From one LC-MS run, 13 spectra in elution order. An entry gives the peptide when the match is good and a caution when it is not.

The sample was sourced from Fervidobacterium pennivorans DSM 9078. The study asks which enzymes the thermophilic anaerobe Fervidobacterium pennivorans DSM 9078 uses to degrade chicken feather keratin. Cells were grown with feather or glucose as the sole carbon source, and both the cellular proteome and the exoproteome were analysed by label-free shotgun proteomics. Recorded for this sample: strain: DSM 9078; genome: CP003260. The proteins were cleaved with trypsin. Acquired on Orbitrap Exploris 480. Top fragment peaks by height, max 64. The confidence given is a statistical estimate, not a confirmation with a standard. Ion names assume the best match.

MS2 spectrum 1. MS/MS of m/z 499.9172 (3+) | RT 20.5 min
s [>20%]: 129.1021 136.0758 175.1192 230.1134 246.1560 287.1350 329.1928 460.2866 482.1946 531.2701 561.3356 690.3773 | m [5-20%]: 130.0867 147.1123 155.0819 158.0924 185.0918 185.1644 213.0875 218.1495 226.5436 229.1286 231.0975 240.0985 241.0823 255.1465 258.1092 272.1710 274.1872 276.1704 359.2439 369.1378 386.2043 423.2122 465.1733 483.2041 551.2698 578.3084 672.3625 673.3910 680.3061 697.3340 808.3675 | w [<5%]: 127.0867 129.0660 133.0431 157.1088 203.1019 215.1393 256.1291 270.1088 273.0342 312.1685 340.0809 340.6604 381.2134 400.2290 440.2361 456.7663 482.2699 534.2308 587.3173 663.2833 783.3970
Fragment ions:
175.1192: y1 +R
246.1560: y2 +A
359.2439: y3 +I
460.2866: y4 +T
561.3356: y5 +T
690.3773: y6 +E
276.1704: b2 +KF
423.2122: b3 +M[Oxidation]
551.2698: b4 +Q
680.3061: b5 +E
340.6604: b5++
808.3675: b6 +Q
157.1088: y1-H2O
158.0924: y1-NH3
229.1286: y2-NH3
272.1710: y5-H2O++
672.3625: y6-H2O
203.1019: b3-H2O++
534.2308: b4-NH3
663.2833: b5-NH3
Candidate peptides:
* KFM[Oxidation]QEQETTIAR (99%)
Modified residues: oxidation on M3
Formula: C63H104N18O22S
Monoisotopic mass: 1496.7293 Da
Intensity explained: 33%
From protein: DUF3798 domain-containing protein (Ferpe_1690, H9UE05)
Order not fixed by the main ion series: K1-F2

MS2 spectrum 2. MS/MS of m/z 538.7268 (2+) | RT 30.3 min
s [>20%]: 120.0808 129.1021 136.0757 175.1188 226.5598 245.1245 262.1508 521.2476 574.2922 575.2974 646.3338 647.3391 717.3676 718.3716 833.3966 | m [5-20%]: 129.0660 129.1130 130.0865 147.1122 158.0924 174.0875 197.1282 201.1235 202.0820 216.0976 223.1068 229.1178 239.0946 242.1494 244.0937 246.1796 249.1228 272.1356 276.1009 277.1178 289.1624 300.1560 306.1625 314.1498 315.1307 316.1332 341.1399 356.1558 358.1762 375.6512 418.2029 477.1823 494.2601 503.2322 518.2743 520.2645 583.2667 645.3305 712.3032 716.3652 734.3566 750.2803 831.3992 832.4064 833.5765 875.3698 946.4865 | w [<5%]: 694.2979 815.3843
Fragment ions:
175.1188: y1 +R
583.2667: y4 +TFC[Carbamidomethyl]
712.3032: y5 +E
875.3698: y6 +Y
202.0820: b2 +NS
158.0924: y1-NH3
694.2979: y5-H2O
174.0875: a2
120.0808: imm(F)
129.1130: imm(R)
136.0757: imm(Y)
Candidate peptides:
* NSYETFC[Carbamidomethyl]R (98%)
Modified residues: carbamidomethylation on C7
Formula: C45H65N13O16S
Monoisotopic mass: 1075.4393 Da
Intensity explained: 21%
From protein: Pyruvate kinase (Ferpe_1273, H9UCW0)
Order not fixed by the main ion series: N1-S2, T5-C7

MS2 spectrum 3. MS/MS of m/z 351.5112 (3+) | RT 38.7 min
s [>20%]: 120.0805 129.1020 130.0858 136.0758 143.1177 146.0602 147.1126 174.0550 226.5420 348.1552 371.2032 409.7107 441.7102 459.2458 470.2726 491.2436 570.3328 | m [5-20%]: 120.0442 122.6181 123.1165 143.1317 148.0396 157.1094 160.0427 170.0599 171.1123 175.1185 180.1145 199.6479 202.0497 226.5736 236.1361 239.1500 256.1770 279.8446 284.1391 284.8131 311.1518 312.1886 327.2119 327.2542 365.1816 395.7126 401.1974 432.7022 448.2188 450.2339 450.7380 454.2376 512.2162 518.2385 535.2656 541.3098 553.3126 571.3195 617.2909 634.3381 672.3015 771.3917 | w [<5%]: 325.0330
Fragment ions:
147.1126: y1 +K
365.1816: y2 +W[Dioxidation]
512.2162: y3 +M[Oxidation]
441.7102: y6++ +RVD
491.2436: y7++ +V
171.1123: b2 +AV
327.2119: b3 +R
541.3098: b5 +VD
129.1020: y1-H2O
130.0858: y1-NH3
348.1552: y2-NH3
448.2188: y3-CH4SO
409.7107: y6-CH4SO++
432.7022: y6-H2O++
459.2458: y7-CH4SO++
143.1177: a2
371.2032: int RVD
470.2726: int VRVD
518.2385: int RVDM[Oxidation]
Candidate peptides:
* AVRVDM[Oxidation]W[Dioxidation]K (90%)
Modified residues: oxidation on M6 and dioxidation on W7
Formula: C45H73N13O14S
Monoisotopic mass: 1051.5121 Da
Intensity explained: 58%
From protein: ABC-type sugar transport system, periplasmic component (Ferpe_0452, H9UAP9)
Order not fixed by the main ion series: V4-D5

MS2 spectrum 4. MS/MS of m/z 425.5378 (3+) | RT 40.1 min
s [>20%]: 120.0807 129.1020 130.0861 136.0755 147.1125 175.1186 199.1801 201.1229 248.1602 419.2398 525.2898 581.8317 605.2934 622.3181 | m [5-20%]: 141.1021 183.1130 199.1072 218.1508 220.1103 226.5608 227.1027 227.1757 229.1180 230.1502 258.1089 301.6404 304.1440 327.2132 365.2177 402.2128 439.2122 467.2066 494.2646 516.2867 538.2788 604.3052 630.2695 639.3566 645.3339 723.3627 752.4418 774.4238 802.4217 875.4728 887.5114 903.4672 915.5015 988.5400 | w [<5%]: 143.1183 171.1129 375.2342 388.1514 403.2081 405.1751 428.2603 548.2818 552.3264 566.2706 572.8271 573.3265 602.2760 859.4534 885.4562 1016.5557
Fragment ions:
175.1186: y1 +R
419.2398: y3 +PF
548.2818: y4 +E
645.3339: y5 +P
304.1440: b2 +RM[Oxidation]
467.2066: b3 +Y
630.2695: b4 +Y
402.2128: y3-NH3
403.2081: b3-CH4SO
566.2706: b4-CH4SO
439.2122: a3
602.2760: a4
120.0807: imm(F)
136.0755: imm(Y)
Candidate peptides:
* RM[Oxidation]YYPEPFR (90%)
Modified residues: oxidation on M2
Formula: C59H83N15O15S
Monoisotopic mass: 1273.5914 Da
Intensity explained: 26%
From protein: ABC-type dipeptide transport system, periplasmic component (Ferpe_1837, H9UEE5)
Order not fixed by the main ion series: R1-M2, P7-F8

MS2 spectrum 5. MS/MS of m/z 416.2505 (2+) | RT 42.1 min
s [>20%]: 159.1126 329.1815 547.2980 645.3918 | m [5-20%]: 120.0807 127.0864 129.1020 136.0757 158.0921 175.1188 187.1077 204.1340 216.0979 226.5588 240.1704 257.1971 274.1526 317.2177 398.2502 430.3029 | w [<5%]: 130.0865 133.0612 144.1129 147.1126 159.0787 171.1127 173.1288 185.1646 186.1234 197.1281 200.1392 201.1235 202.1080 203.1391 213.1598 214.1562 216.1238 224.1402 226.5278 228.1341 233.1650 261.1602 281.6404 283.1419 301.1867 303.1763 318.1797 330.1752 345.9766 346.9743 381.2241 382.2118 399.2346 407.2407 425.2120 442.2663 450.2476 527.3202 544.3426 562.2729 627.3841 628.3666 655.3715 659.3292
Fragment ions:
147.1126: y1 +K
204.1340: y2 +G
317.2177: y3 +L
430.3029: y4 +L
544.3426: y5 +N
645.3918: y6 +T
187.1077: b2 +SV
628.3666: b6
129.1020: y1-H2O
130.0865: y1-NH3
186.1234: y2-H2O
527.3202: y5-NH3
627.3841: y6-H2O
159.1126: a2
407.2407: precursor-H2O++
171.1127: int LG
173.1288: int VT-CO
200.1392: int NL-CO
201.1235: int VT
216.0979: int TN
228.1341: int NL
329.1815: int TNL
442.2663: int TNLL
Candidate peptides:
* SVTNLLGK (99%)
Modified residues: none
Formula: C36H66N10O12
Monoisotopic mass: 830.4862 Da
Intensity explained: 57%
From protein: Theronine dehydrogenase-like Zn-dependent dehydrogenase (Ferpe_1637, H9UDV2)
Order not fixed by the main ion series: S1-V2

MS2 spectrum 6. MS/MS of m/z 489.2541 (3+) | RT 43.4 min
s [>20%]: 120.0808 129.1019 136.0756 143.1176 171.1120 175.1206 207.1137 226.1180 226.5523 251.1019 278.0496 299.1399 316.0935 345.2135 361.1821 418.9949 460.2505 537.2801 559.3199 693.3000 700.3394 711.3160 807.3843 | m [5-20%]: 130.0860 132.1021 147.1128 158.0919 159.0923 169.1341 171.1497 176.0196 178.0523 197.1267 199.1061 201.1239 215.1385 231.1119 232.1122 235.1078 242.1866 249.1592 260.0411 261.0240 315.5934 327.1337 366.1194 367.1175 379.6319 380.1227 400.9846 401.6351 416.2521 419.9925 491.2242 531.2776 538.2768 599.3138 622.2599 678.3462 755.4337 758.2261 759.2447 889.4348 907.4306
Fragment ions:
175.1206: y1 +R
361.1821: y3 +GE
460.2505: y4 +V
559.3199: y5 +V
755.4337: y7 +PV
711.3160: b6
907.4306: b8 +PV
158.0919: y1-NH3
491.2242: b4-H2O
622.2599: b5-H2O
693.3000: b6-H2O
889.4348: b8-H2O
215.1385: a2
Candidate peptides:
* EIEHMAPVVVGER (90%)
Modified residues: none
Formula: C63H104N18O20S
Monoisotopic mass: 1464.7395 Da
Intensity explained: 20%
From protein: Thioesterase (Ferpe_0401, H9UAJ8)
Order not fixed by the main ion series: E1-A6, P7-V8, G11-E12

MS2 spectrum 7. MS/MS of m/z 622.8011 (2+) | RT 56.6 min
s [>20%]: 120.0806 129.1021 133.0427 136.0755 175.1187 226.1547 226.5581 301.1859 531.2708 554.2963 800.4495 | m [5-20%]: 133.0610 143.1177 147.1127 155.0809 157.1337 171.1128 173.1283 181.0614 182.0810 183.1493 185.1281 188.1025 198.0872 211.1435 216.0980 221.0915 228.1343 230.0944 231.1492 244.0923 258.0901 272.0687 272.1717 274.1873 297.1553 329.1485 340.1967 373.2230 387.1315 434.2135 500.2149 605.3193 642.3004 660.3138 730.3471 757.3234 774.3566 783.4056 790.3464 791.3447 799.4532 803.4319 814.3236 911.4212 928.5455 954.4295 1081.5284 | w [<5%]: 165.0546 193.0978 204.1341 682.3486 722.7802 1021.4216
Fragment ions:
182.0810: y1 +Y
329.1485: y2 +F
554.2963: y4 +PK
911.4212: y7 +NEN
1081.5284: y9 +GI
221.0915: b2 +YG
193.0978: a2
340.1967: int NPK
373.2230: int PKF
120.0806: imm(F)
136.0755: imm(Y)
Candidate peptides:
* YGINENPKFY (90%)
Modified residues: none
Formula: C59H81N13O17
Monoisotopic mass: 1243.5873 Da
Intensity explained: 28%
From protein: Dipeptidyl aminopeptidase/acylaminoacyl peptidase (Ferpe_1527, H9UDK2)
Order not fixed by the main ion series: N4-N6, P7-K8

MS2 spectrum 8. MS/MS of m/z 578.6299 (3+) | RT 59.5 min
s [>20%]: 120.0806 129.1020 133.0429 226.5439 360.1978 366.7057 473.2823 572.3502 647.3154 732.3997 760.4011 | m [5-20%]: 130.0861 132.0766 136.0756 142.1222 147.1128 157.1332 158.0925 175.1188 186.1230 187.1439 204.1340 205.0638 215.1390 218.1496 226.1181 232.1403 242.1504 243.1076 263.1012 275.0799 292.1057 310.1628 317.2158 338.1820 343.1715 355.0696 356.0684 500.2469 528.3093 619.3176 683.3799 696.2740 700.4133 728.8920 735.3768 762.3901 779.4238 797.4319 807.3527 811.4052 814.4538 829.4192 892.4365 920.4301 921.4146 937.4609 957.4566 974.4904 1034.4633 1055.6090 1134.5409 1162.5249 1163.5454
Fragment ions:
175.1188: y1 +R
232.1403: y2 +G
360.1978: y3 +Q
473.2823: y4 +L
572.3502: y5 +V
700.4133: y6 +Q
814.4538: y7 +N
974.4904: y8 +C[Carbamidomethyl]
500.2469: b4
647.3154: b5 +F
760.4011: b6 +I
920.4301: b7 +C[Carbamidomethyl]
1034.4633: b8 +N
1162.5249: b9 +Q
158.0925: y1-NH3
343.1715: y3-NH3
683.3799: y6-NH3
797.4319: y7-NH3
957.4566: y8-NH3
619.3176: a5
732.3997: a6
892.4365: a7
1134.5409: a9
242.1504: int LQ
243.1076: int NQ
263.1012: int DF
275.0799: int C[Carbamidomethyl]N
120.0806: imm(F)
133.0429: imm(C(cam))
Candidate peptides:
* IDRDFIC[Carbamidomethyl]NQVLQGR (99%)
Modified residues: carbamidomethylation on C7
Formula: C73H120N24O23S
Monoisotopic mass: 1732.8679 Da
Intensity explained: 64%
From protein: ABC-type dipeptide transport system, periplasmic component (Ferpe_1462, H9UDD8)
Order not fixed by the main ion series: I1-D4

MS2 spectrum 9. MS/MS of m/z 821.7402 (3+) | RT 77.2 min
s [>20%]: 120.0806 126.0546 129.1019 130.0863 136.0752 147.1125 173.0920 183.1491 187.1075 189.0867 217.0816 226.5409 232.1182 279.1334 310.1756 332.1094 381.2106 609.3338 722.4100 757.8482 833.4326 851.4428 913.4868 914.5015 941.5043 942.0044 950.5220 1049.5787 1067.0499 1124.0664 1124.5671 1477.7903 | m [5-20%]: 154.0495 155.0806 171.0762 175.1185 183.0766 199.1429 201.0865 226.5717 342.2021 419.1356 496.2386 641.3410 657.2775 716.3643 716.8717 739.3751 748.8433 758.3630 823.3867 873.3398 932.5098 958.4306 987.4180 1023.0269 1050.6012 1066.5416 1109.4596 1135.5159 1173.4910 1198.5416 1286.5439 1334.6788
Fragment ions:
147.1125: y1 +K
310.1756: y2 +Y
381.2106: y3 +A
496.2386: y4 +D
609.3338: y5 +L
722.4100: y6 +L
851.4428: y7 +E
950.5220: y8 +V
1049.5787: y9 +V
1477.7903: y13
941.5043: y17++
1023.0269: y18++ +Y
1066.5416: y19++ +S
1124.0664: y20++ +D
217.0816: b2 +SE
332.1094: b3 +D
419.1356: b4 +S
873.3398: b8
1286.5439: b12
129.1019: y1-H2O
130.0863: y1-NH3
833.4326: y7-H2O
932.5098: y8-H2O
748.8433: b14-NH3++
189.0867: a2
155.0806: int GP
199.1429: int VV
342.2021: int VEL
136.0752: imm(Y)
942.0044: y17++ 13C
1067.0499: y19++ 13C
1124.5671: y20++ 13C
Candidate peptides:
* SEDSYGPHIGENKVVELLDAYK (99%)
Modified residues: none
Formula: C109H167N27O38
Monoisotopic mass: 2462.1965 Da
Intensity explained: 60%
From protein: PAS domain S-box (Ferpe_1899, H9UEK5)
Order not fixed by the main ion series: S1-E2, G6-H8, G10-N12

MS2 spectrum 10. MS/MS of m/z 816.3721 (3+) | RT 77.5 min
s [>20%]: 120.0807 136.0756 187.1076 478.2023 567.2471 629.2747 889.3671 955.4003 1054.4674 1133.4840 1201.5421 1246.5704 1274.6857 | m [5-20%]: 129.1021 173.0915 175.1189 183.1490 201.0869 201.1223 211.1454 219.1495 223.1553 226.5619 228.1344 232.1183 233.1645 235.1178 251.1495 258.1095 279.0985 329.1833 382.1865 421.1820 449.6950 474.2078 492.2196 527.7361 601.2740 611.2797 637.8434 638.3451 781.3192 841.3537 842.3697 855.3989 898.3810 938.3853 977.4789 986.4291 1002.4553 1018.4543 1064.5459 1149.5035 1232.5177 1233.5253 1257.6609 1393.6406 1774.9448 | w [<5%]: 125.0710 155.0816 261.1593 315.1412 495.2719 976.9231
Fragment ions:
175.1189: y1 +R
492.2196: y3 +W[Oxidation]D
629.2747: y4 +H
315.1412: y4++
841.3537: y6 +PD
421.1820: y6++
898.3810: y7 +G
449.6950: y7++
955.4003: y8 +G
478.2023: y8++
1054.4674: y9 +V
527.7361: y9++
1201.5421: y10 +F
601.2740: y10++
976.9231: y17++
382.1865: b3 +FPH
495.2719: b4 +I
855.3989: b8
1018.4543: b9 +Y
1133.4840: b10 +D
567.2471: b10++
1246.5704: b11 +I
1393.6406: b12 +F
474.2078: y3-H2O
938.3853: y8-NH3
155.0816: int GP
223.1553: int HI-CO
233.1645: int IF-CO
235.1178: int PH
251.1495: int HI
261.1593: int IF
279.0985: int YD
120.0807: imm(F)
136.0756: imm(Y)
Candidate peptides:
* FPHIDSGTYDIFVGGPDHW[Oxidation]DR (75%)
* something unlisted (25%)

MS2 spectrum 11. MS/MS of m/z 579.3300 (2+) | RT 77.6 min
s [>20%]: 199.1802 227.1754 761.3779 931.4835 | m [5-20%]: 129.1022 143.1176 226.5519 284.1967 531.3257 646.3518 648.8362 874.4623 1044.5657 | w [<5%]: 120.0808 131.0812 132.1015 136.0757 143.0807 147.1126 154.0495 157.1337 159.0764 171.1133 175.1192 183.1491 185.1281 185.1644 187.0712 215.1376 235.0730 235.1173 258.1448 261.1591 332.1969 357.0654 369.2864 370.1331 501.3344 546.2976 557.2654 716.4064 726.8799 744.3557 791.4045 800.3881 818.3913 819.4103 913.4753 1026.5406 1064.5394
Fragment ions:
132.1015: y1 +L
531.3257: y5
646.3518: y6 +D
761.3779: y7 +D
874.4623: y8 +I
931.4835: y9 +G
1044.5657: y10 +L
227.1754: b2 +IL
284.1967: b3 +G
258.1448: y3-H2O
744.3557: y7-NH3
913.4753: y9-H2O
199.1802: a2
143.1176: int LG-CO
171.1133: int LG
Candidate peptides:
* ILGIDDRVGSL (99%)
Modified residues: none
Formula: C50H88N14O17
Monoisotopic mass: 1156.6452 Da
Intensity explained: 77%
From protein: Amidohydrolase, imidazolonepropionase (Ferpe_0662, H9UB97)
Order not fixed by the main ion series: R7-S10

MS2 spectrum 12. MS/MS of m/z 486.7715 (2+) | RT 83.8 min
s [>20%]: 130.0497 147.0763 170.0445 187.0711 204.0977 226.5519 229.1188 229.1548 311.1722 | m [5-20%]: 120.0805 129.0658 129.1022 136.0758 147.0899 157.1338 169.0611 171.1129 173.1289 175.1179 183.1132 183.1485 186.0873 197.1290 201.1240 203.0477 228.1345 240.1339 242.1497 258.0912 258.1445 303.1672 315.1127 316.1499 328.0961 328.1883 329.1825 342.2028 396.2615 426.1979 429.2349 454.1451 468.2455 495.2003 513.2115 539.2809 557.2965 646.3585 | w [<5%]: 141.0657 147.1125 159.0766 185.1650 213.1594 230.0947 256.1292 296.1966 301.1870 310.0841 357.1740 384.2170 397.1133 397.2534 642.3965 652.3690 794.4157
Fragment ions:
147.0763: y1 +Q
204.0977: y2 +G
303.1672: y3 +V
129.0658: b2 +AG
242.1497: b3 +L
329.1825: b4 +S
557.2965: b6 +ID
130.0497: y1-NH3
186.0873: y2-H2O
187.0711: y2-NH3
311.1722: b4-H2O
539.2809: b6-H2O
652.3690: b7-H2O
301.1870: a4
171.1129: int GL
173.1289: int LS-CO
183.1132: int LS-H2O
185.1650: int LV-CO
201.1240: int LS
213.1594: int LV
229.1188: int ID
240.1339: int GLS-H2O
258.1445: int GLS
316.1499: int SID
328.1883: int DLV
342.2028: int IDL
429.2349: int LSID
Candidate peptides:
* AGLSIDLVGQ (99%)
Modified residues: none
Formula: C42H73N11O15
Monoisotopic mass: 971.5288 Da
Intensity explained: 57%
From protein: Permease component of ribose/xylose/arabinose/galactoside ABC-type transporters (Ferpe_1692, H9UE07)
Order not fixed by the main ion series: A1-G2, I5-D6

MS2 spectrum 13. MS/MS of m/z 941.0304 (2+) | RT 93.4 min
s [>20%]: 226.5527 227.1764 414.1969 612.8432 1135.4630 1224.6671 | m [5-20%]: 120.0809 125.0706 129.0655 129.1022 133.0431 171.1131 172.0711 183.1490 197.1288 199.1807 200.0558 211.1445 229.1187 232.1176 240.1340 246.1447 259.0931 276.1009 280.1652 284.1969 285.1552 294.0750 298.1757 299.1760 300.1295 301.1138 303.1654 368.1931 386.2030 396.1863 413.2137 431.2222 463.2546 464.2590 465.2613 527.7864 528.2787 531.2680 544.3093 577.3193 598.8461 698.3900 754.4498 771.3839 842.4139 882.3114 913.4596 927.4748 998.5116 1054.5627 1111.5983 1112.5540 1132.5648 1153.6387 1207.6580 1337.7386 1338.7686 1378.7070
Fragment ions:
246.1447: y2 +NL
303.1654: y3 +G
431.2222: y5 +GA
544.3093: y6 +I
227.1764: b2 +II
284.1969: b3 +G
754.4498: b7
1054.5627: b9 +WN
527.7864: b9++
1153.6387: b10 +V
577.3193: b10++
1224.6671: b11 +A
612.8432: b11++
1337.7386: b12 +I
229.1187: y2-NH3
285.1552: y3-H2O
414.1969: y5-NH3
1207.6580: b11-NH3
199.1807: a2
300.1295: int GAGN
Candidate peptides:
* IIGVNKEWNVAIIGAGNL (99%)
Modified residues: none
Formula: C86H141N23O24
Monoisotopic mass: 1880.0520 Da
Intensity explained: 34%
From protein: Redox-sensing transcriptional repressor Rex (rex, H9UBS4)
Order not fixed by the main ion series: V4-E7, W8-N9, G14-A15, N17-L18